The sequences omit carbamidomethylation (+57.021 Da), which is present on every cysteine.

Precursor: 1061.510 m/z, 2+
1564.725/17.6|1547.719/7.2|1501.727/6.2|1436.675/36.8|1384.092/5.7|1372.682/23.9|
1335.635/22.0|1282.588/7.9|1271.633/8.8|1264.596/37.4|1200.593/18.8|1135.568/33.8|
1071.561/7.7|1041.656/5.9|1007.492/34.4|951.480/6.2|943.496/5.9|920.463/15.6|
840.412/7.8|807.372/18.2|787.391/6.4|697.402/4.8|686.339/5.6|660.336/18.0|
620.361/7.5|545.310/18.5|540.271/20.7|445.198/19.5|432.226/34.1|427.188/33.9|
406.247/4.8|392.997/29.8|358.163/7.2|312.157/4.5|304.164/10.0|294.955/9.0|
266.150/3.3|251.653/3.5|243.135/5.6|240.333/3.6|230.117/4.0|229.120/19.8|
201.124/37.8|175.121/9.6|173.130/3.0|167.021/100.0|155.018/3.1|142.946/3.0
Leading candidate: DLESLQTAEQSLM(ox)DLQER - very strong, 99%
PTMs: oxidation on M13 | Organism: Homo sapiens | Measured neutral mass: 2121.005 Da | Order not fixed by the main ion series: D1-L2
Assigned peaks: 175.121 [y1], 201.124 [a2], 229.120 [b2], 230.117 [int QT], 243.135 [int LE], 304.164 [y2], 358.163 [b3], 427.188 [b4-H2O], 432.226 [y3], 445.198 [b4], 540.271 [b5-H2O], 545.310 [y4], 660.336 [y5], 686.339 [b6], 787.391 [b7], 807.372 [y6], 840.412 [b8-H2O], 920.463 [y7], 943.496 [y8-CH4SO], 1007.492 [y8], 1135.568 [y9], 1200.593 [y10-CH4SO], 1264.596 [y10], 1271.633 [y11-CH4SO], 1335.635 [y11], 1372.682 [y12-CH4SO], 1436.675 [y12], 1547.719 [y13-NH3], 1564.725 [y13]

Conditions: The sample was sourced from Homo sapiens. The digesting enzyme was trypsin. Method used for fragmentation: HCD.